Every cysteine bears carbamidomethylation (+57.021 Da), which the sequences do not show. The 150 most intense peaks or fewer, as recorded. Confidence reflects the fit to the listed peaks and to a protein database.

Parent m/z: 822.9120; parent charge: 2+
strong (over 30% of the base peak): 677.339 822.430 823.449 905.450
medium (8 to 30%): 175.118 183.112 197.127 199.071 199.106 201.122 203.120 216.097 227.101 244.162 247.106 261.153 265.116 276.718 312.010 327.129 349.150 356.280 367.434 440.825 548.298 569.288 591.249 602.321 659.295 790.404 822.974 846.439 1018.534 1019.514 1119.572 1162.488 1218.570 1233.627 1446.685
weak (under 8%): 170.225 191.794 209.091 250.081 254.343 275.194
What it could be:
* EPANNTIDIENTSVK | 0.90
PTMs: none; Elemental formula: C68H113N19O28; Calculated monoisotopic mass: 1643.8002 Da; Explained intensity: 29%; Bonds covered: 7 of 14; Precursor neutral mass: 1643.809 Da; Stretches of unproven order: E1-P2, A3-N4, D8-I9, N11-K15
Ion assignments: 199.11 a2, 209.09 b2-H2O, 227.10 b2, 548.30 y5, 677.34 y6, 905.45 y8, 1018.53 y9, 1119.57 y10, 1233.63 y11

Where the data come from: The enzyme used for digestion was trypsin. Run on Q Exactive, fragmented with HCD.